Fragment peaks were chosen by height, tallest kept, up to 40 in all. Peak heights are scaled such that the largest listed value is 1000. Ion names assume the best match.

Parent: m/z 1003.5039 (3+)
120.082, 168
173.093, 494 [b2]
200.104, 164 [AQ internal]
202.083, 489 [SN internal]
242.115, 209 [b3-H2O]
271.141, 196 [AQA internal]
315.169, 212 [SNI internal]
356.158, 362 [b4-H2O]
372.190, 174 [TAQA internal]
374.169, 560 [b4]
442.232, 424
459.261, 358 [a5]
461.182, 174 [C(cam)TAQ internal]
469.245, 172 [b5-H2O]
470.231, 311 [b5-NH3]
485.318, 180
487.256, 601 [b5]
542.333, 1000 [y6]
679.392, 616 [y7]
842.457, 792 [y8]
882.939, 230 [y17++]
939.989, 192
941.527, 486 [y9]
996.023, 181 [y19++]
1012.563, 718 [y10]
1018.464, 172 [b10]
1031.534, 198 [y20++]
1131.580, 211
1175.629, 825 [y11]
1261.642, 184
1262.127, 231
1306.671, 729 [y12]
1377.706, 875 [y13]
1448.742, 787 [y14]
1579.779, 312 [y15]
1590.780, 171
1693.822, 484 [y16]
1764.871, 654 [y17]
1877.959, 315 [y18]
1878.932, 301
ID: ATSNIC(cam)TAQALLANMAAMYAVYHGPAGLK - almost certain
Modifications: carbamidomethylation on C6; Chemical formula: C131H210N36O39S3; Monoisotopic mass: 3007.4718 Da; Error: +6.0 ppm; Cleavages seen: 18 of 28; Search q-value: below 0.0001; Observed mass: 3007.490 Da

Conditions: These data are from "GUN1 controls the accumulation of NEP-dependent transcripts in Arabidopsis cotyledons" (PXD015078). The sample analysed here came from Arabidopsis thaliana. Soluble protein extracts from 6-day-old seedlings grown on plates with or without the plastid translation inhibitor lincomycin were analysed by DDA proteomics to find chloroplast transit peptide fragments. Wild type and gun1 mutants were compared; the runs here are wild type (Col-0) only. Conditions of this sample: strain: Col-0; genotype: wild type; material: seedlings (cotyledons); treatment: none (no lincomycin); time: 6 days after sowing; extract: soluble protein fraction. Proteins were subjected to digestion with trypsin. Note that the instrument was Q Exactive.